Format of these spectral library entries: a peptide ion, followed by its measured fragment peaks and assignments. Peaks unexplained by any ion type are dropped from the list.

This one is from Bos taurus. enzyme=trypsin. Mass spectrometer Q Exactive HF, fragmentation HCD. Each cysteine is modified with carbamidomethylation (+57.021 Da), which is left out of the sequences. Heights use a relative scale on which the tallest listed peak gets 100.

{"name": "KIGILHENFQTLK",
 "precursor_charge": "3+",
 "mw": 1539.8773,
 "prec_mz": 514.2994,
 "MZ": [147.11, 242.19, 361.24, 508.76, 525.37, 565.30, 650.35, 706.90, 879.45],
 "y": [100.0, 19.1, 23.0, 23.6, 16.9, 17.3, 47.0, 16.5, 34.3],
 "ion": ["y1+", "b2+", "y3+", "y8++", "b5+", "y9++", "y11++", "y12++", "y7+"]}
How sure: near certain, 99%